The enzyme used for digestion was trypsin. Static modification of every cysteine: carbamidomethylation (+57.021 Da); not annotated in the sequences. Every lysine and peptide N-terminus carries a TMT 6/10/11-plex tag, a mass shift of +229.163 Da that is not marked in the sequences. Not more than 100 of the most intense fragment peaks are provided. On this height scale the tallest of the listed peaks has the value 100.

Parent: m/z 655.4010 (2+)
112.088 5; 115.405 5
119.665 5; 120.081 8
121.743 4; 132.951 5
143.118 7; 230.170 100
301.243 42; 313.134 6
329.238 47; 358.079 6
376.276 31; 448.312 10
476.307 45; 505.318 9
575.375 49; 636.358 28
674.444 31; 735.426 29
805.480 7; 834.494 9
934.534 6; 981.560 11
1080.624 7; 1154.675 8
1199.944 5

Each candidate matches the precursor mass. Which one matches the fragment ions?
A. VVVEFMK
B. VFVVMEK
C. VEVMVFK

Candidate B: VFVVMEK.

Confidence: very strong
Ions assigned: 376.28: y(1)+; 505.32: y(2)+; 636.36: y(3)+; 735.43: y(4)+; 834.49: y(5)+; 981.56: y(6)+; 329.24: b(1)+; 476.31: b(2)+; 575.38: b(3)+; 674.44: b(4)+; 805.48: b(5)+; 934.53: b(6)+; 301.24: a(1)+; 448.31: a(2)+; 120.08: imm(F); 230.17: whole tag